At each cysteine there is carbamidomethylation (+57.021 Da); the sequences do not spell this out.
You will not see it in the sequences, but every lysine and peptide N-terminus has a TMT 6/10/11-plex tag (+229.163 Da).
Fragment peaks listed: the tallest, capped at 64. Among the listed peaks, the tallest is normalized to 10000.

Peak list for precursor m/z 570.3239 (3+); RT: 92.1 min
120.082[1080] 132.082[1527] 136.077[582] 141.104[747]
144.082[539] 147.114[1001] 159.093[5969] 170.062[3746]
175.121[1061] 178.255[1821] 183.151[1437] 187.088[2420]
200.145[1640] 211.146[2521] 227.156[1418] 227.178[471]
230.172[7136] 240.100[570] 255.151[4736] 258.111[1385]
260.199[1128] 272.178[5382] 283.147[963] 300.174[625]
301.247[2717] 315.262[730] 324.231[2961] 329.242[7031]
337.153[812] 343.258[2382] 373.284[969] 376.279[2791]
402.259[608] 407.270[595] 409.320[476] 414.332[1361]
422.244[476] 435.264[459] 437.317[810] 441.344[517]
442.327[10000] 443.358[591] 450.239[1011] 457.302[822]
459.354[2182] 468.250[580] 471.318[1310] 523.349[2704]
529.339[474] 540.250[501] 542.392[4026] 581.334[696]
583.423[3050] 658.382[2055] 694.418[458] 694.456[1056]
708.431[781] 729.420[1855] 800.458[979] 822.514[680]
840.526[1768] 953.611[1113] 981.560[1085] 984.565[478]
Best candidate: LWEAANSGQFK [99%]
Chemical formula: C73[13C]8H123N17[15N]2O21
Calculated monoisotopic mass: 1707.9350 Da
Mass error: +8.7 ppm
Protein's organism: Desulfitobacterium hafniense
Measured neutral mass: 1707.950 Da
Fragment ions:
ion	m/z
y1	376.279
y2	523.349
y4	708.431
b1	343.258
b2	529.339
b3	658.382
b4	729.420
b5	800.458
a1	315.262
Imm-F	120.082
Imm-W	159.093
cleaved tag	230.172

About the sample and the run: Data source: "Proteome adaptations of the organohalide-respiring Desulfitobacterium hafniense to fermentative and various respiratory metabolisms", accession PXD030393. Sample source (organism): Desulfitobacterium hafniense DCB-2. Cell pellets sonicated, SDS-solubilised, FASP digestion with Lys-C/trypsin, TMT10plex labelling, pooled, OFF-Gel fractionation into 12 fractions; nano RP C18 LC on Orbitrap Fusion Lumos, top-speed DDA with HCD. Conditions of this sample: strain: DCB-2; material: cells; extract: OFF-Gel peptide fraction; fraction: 06. Peptides were generated by digestion with trypsin. Spectra from Orbitrap Fusion Lumos, fragmentation method HCD.